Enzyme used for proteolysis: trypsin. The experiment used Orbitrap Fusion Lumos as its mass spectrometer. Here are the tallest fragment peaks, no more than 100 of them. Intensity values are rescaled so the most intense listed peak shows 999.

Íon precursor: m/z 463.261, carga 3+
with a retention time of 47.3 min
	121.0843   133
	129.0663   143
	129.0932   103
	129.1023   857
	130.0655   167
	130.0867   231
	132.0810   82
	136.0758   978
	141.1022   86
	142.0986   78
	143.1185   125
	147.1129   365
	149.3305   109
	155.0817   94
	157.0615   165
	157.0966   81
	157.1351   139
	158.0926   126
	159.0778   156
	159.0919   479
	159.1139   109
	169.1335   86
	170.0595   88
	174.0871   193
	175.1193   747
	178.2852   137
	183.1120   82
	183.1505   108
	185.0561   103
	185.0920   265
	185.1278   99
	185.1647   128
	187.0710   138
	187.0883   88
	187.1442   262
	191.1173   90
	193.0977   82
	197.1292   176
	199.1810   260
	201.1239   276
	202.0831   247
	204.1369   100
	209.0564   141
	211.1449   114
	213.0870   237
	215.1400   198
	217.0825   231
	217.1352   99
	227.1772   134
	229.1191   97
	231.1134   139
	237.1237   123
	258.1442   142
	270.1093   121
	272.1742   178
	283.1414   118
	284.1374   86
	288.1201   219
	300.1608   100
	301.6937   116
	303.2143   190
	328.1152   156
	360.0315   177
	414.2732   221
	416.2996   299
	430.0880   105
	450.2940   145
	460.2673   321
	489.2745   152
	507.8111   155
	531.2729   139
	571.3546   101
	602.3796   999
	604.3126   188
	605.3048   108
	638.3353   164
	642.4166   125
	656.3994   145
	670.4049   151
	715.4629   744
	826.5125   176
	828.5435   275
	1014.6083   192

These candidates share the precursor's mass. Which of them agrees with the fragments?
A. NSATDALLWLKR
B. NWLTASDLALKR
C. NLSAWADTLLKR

A - NSATDALLWLKR. The b and y ions that match come to 11 for A, 3 for B and 3 for C.

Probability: 99%
Fragment assignments: 175.1193 y1, 303.2143 y2, 416.2996 y3, 602.3796 y4, 301.6937 y4++, 715.4629 y5, 828.5435 y6, 450.2940 y7++, 1014.6083 y8, 507.8111 y8++, 202.0831 b2, 158.0926 y1-NH3, 185.0561 b2-NH3, 174.0871 a2, 270.1093 internal ATD-H2O, 288.1201 internal ATD, 159.0919 W immonium